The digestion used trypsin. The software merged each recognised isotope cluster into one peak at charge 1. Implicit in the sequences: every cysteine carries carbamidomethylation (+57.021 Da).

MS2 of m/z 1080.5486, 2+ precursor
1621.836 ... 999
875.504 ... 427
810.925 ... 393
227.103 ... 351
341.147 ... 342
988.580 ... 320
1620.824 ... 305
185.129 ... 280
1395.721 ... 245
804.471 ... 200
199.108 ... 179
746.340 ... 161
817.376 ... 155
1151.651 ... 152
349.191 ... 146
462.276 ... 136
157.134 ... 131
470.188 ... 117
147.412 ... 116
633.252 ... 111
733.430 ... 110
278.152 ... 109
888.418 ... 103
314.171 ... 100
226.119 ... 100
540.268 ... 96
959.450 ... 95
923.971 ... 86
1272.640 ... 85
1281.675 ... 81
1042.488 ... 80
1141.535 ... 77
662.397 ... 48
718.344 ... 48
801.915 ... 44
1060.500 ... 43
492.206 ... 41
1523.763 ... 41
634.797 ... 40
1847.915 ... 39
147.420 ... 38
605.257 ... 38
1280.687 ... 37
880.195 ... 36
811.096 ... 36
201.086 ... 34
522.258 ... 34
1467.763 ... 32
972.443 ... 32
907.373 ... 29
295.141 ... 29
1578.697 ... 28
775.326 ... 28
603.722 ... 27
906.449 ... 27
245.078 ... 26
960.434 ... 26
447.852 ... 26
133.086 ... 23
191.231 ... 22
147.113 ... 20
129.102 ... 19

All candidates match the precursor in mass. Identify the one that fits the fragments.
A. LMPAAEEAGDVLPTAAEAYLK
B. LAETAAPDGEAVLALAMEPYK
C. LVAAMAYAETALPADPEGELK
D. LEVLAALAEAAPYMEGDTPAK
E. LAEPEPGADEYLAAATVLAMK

Answer: E (LAEPEPGADEYLAAATVLAMK). Matched b and y ion counts: 1 for A, 4 for B, 1 for C, 1 for D and 19 for E.

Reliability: 99%
Peak labels: y1-H2O+ 129.10 | y1+ 147.11 | a2+ 157.13 | b2+ 185.13 | internal EP-CO 199.11 | internal AE 201.09 | internal PGA 226.12 | internal EP 227.10 | internal DE 245.08 | y2+ 278.15 | b3+ 314.17 | internal PGAD 341.15 | y3+ 349.19 | y4+ 462.28 | internal PGADE 470.19 | b5-H2O+ 522.26 | b5+ 540.27 | internal PGADEY 633.25 | y6+ 662.40 | y7+ 733.43 | y16-H2O++ 801.92 | y8+ 804.47 | y16++ 810.93 | y9+ 875.50 | y18++ 923.97 | y10+ 988.58 | y11+ 1151.65 | y12+ 1280.69 | y13+ 1395.72 | y15+ 1523.76 | y16+ 1620.82